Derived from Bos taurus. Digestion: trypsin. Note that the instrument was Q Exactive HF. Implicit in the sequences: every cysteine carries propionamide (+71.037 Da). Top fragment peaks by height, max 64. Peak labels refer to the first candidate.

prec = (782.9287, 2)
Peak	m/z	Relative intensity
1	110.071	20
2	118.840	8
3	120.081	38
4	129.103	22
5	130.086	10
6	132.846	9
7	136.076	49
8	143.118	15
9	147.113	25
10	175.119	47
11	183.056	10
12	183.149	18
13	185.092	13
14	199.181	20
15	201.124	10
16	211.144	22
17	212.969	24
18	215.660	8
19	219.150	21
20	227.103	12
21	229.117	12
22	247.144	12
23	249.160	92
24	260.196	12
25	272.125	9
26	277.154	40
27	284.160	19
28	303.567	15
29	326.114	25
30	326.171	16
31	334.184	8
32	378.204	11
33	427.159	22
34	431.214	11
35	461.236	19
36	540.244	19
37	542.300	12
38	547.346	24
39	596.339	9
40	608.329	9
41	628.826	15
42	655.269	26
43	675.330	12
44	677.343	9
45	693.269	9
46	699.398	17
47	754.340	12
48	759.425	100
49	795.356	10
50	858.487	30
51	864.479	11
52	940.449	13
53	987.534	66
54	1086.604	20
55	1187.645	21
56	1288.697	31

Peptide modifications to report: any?
None.

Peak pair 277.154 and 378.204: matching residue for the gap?
Between the peaks lies a gap of 101.050, matching threonine (T), for which the residue mass is 101.048.

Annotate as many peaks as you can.
y1: 147.113
y2: 260.196
y5: 547.346
y7: 759.425
y8: 858.487
y9: 987.534
y10: 1086.604
y11: 1187.645
y12: 1288.697
b2: 277.154
b3: 378.204
y1-H2O: 129.103
y1-NH3: 130.086
b4-H2O: 461.236
a2: 249.160
int(TV): 201.124
int(VE): 229.117
int(EVP): 326.171
int(TTVE): 431.214
imm(Y): 136.076

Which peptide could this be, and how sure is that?
  YITTVEVPDSSILK	very high, 99%

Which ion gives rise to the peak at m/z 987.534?
m/z 987.534 is labelled y9, which refers to the last 9 residues (EVPDSSILK), charge 1+.

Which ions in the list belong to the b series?
b2 and b3.

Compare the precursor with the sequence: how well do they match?
theoretical_mz=782.9271; error=+2.1 ppm.